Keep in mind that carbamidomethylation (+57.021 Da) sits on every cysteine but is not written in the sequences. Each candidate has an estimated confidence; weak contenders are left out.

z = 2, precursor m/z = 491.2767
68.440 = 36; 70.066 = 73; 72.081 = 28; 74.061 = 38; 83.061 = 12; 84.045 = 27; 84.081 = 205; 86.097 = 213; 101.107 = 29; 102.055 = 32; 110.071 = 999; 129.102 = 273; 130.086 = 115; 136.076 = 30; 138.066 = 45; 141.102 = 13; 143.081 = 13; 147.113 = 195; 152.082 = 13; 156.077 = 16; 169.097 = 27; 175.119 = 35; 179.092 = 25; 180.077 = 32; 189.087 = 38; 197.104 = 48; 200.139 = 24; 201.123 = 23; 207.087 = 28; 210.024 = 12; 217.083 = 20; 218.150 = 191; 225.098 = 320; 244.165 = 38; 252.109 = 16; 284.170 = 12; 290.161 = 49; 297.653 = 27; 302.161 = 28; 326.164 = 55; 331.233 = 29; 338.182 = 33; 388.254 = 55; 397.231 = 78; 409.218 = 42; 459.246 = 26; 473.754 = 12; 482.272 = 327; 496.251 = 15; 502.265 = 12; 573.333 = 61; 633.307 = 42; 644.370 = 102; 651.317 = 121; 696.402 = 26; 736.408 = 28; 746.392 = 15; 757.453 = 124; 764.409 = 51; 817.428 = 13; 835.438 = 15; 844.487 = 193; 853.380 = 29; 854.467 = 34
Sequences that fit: {"HSLAGQGLAK": 0.99}
Modified residues: none | Calculated monoisotopic mass: 980.5403 Da | Matched intensity: 82% | Neutral mass: 980.539 Da | Stretches of unproven order: G5-Q6
Labelled peaks:
* 84.045 = Imm-Q-NH3
* 84.081 = Imm-K-NH3
* 86.097 = Imm-L/I
* 101.107 = Imm-K
* 110.071 = Imm-H
* 129.102 = y1-H2O
* 130.086 = y1-NH3
* 147.113 = y1
* 197.104 = a2
* 200.139 = y2-H2O
* 201.123 = y2-NH3
* 207.087 = b2-H2O
* 218.150 = y2
* 225.098 = b2
* 297.653 = b6²⁺
* 326.164 = b7²⁺
* 331.233 = y3
* 338.182 = b3
* 388.254 = y4
* 409.218 = b4
* 482.272 = p-H2O²⁺
* 573.333 = y6
* 633.307 = b7-H2O
* 644.370 = y7
* 651.317 = b7
* 736.408 = a8
* 746.392 = b8-H2O
* 757.453 = y8
* 764.409 = b8
* 817.428 = b9-H2O
* 835.438 = b9
* 844.487 = y9

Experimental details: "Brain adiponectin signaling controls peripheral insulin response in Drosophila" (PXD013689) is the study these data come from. The specimen is from Drosophila melanogaster. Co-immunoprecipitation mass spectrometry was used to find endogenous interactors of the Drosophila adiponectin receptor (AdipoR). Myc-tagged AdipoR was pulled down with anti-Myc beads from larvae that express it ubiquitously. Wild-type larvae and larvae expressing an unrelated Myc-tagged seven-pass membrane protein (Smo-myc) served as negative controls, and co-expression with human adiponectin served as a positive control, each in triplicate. Sample details: material: whole larvae lysate; extract: anti-Myc immunoprecipitation. The protein sample was treated with trypsin for digestion. Spectra were acquired on Q Exactive.